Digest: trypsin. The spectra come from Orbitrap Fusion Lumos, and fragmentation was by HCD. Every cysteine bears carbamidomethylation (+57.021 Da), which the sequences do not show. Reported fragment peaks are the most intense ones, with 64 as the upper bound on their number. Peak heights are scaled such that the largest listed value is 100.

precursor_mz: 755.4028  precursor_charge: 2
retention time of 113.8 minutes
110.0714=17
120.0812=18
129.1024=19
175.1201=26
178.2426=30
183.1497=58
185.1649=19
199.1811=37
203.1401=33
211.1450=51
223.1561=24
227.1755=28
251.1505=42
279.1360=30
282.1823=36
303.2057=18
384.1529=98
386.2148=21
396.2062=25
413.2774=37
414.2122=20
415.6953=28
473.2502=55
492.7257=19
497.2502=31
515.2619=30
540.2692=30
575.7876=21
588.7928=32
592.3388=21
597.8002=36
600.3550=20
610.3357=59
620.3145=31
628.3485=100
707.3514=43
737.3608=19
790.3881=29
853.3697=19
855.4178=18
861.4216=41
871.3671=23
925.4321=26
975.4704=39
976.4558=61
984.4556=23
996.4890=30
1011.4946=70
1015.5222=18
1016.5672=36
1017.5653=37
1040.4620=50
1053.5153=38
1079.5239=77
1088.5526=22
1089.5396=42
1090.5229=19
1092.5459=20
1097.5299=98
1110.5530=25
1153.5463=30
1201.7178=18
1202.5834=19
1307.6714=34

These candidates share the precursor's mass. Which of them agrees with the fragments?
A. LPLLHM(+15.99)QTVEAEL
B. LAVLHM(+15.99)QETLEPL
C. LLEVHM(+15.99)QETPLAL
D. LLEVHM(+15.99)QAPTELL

Best fit: C

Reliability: confident
Identified fragments: 1097.5299 -> b9 | 1079.5239 -> b9-18 | 199.1811 -> a2 | 413.2774 -> y4 | 282.1823 -> int PLA | 597.8002 -> b10(2+) | 1307.6714 -> b11 | 203.1401 -> y2 | 588.7928 -> b10-18(2+) | 996.4890 -> b8 | 540.2692 -> b9-18(2+) | 227.1755 -> b2 | 592.3388 -> b5 | 110.0714 -> imm(H)